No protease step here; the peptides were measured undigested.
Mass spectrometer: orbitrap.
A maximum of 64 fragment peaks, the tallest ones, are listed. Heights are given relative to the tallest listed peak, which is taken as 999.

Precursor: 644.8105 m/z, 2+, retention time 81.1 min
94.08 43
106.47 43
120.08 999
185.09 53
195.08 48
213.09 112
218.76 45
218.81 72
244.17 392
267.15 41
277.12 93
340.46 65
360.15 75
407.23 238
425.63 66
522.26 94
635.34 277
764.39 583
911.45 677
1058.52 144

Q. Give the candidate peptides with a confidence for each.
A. ETFFELDYPK
Match probability: 99%
Runners-up: none close

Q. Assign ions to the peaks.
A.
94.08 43 ?
106.47 43 ?
120.08 999 immonium F
185.09 53 ?
195.08 48 ?
213.09 112 b2-H2O
218.76 45 ?
218.81 72 ?
244.17 392 y2
267.15 41 ?
277.12 93 int(FE)
340.46 65 ?
360.15 75 b3-H2O
407.23 238 y3
425.63 66 ?
522.26 94 y4
635.34 277 y5
764.39 583 y6
911.45 677 y7
1058.52 144 y8

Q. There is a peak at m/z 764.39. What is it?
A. m/z 764.39 is assigned as y6, that is, the last 6 residues (ELDYPK), charge 1+.

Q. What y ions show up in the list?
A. y2, y3, y4, y5, y6, y7 and y8.